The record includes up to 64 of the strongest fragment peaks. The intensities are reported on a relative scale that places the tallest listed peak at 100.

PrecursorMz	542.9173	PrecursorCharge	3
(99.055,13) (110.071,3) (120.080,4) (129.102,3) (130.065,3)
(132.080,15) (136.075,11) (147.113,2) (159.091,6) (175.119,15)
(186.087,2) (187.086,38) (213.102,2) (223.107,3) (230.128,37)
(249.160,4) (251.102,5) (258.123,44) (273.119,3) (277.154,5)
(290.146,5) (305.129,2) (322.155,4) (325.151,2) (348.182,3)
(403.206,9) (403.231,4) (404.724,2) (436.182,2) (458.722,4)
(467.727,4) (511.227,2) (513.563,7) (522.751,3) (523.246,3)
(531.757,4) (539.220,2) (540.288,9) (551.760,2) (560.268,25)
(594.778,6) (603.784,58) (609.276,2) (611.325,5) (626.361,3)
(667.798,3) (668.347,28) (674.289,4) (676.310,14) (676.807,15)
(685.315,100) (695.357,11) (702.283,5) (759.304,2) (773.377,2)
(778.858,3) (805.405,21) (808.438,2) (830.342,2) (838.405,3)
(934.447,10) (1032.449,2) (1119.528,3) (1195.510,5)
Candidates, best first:
- AWYSGQEHGAHLDR, probability 99%
PTMs: none
Formula: C71H99N23O22
Calculated mass: 1625.7335 Da
Mass error: -2.1 ppm
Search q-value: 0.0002
Neutral mass: 1625.730 Da
Assigned peaks:
- y1, 175.12
- y2, 290.15
- y3, 403.23
- y4, 540.29
- y5, 611.33
- y6, 668.35
- y7, 805.41
- y7²⁺, 403.21
- y8, 934.45
- y8²⁺, 467.73
- y9²⁺, 531.76
- y10, 1119.53
- y10²⁺, 560.27
- y11²⁺, 603.78
- y12²⁺, 685.32
- b2, 258.12
- y2-NH3, 273.12
- y8-H2O²⁺, 458.72
- y9-H2O²⁺, 522.75
- y9-NH3²⁺, 523.25
- y11-H2O²⁺, 594.78
- y12-H2O²⁺, 676.31
- y12-NH3²⁺, 676.81
- a2, 230.13
- internal GQ, 186.09
- internal YS-CO, 223.11
- internal YS, 251.10
- internal YSGQ, 436.18
- imm. H, 110.07
- imm. Y, 136.08
- imm. W, 159.09

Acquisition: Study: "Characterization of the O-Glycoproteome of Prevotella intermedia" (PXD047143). The origin of the sample is Prevotella intermedia ATCC 25611 = DSM 20706. Enzyme used for proteolysis: trypsin. The measurements were made on Orbitrap Fusion Lumos.